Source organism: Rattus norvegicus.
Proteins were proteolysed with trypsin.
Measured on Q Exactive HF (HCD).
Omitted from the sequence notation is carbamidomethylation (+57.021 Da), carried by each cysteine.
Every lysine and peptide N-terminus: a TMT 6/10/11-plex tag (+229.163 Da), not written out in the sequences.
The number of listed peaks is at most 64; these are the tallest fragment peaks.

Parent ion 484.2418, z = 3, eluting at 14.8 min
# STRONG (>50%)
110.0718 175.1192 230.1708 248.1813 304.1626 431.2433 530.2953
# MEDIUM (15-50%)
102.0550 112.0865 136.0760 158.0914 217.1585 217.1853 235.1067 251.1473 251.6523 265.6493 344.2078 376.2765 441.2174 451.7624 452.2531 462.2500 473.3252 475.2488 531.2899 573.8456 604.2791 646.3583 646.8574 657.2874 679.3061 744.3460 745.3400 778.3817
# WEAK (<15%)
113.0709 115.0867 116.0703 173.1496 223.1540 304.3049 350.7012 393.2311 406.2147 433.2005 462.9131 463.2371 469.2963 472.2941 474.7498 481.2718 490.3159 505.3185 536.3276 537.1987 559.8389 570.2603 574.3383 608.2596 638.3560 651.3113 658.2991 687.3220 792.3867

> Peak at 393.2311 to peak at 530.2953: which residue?
The two peaks differ by 137.0642; this matches histidine (H), residue mass 137.0589.

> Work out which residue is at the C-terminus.
Arginine, symbol R.

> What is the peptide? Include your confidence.
* YHLGM[+15.9949]YHER (very high, 99%)

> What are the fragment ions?
175.1192 y1 | 110.0718 Imm-H | 530.2953 b2 | 230.1708 cleaved tag | 304.1626 y2 | 136.0760 Imm-Y | 102.0550 Imm-E | 604.2791 y4 | 112.0865 Imm-R-NH3 | 158.0914 y1-NH3 | 265.6493 b2(2+) | 441.2174 y3 | 393.2311 b1 | 350.7012 b4(2+) | 687.3220 y5-CH4SO

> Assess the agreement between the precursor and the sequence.
Theoretical m/z 484.2415; mass error +0.7 ppm.

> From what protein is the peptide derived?
2-oxoglutarate dehydrogenase-like, mitochondrial (Ogdhl, D3ZQD3), residues 336 to 344.